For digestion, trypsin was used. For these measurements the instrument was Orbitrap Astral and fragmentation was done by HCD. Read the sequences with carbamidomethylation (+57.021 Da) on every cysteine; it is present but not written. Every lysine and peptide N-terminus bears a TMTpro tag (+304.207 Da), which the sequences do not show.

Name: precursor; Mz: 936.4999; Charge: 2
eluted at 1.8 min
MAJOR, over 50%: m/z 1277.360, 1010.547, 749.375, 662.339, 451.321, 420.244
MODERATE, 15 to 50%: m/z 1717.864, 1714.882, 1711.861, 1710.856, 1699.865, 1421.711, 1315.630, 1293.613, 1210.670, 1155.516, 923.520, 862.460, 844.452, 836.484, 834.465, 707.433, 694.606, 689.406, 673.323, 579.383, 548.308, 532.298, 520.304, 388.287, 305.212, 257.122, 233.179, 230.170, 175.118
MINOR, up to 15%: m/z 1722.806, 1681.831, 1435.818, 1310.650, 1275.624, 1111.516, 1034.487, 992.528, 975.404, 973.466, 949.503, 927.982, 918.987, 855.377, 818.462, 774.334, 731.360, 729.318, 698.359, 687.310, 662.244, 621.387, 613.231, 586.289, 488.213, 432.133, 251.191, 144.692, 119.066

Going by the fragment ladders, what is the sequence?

The precursor is at m/z 936.4999, its charge is 2+, and its neutral mass is 1870.985 Da.

y series read C-terminus first; origin at water plus a proton (19.018):
y1 451.321: +432.303 = K(+304.21)
y2 579.383: +128.062 = Q
y3 707.433: +128.050 = Q
y4 836.484: +129.051 = E
y5 923.520: +87.036 = S
y6 1010.547: +87.027 = S
y8 1210.670: +200.123 = possibly L/I + S, or T + V
What remains between the final y ion and the whole peptide (MH+)? 661.32 = residues left unassigned

Start at 1.007 (a proton) and follow the b series from the N-terminus:
b1 420.244: +419.237 = D with the terminal +304.21
b2 548.308: +128.064 = Q
b3 662.339: +114.031 = N
b4 749.375: +87.036 = S
b5 862.460: +113.085 = L/I
b6 949.503: +87.043 = S
b(n) 1421.711: +472.208 = residues left unassigned
What remains between the final b ion and the whole peptide (MH+, less water)? 432.27 = K(+304.21)

The spectrum is assigned to DQNSLSSEQQK, calculated mass 1870.988 Da. The mass differences alone cannot distinguish L from I.

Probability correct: 99%
Marked peaks:
420.244 → b1
451.321 → y1
520.304 → a2
548.308 → b2
579.383 → y2
662.339 → b3
707.433 → y3
731.360 → b4-H2O
749.375 → b4
818.462 → y4-H2O
834.465 → a5
836.484 → y4
844.452 → b5-H2O
862.460 → b5
923.520 → y5
927.982 → precursor-NH3++
949.503 → b6
992.528 → y6-H2O
1010.547 → y6
1210.670 → y8
1275.624 → b9-H2O
1293.613 → b9
1421.711 → b10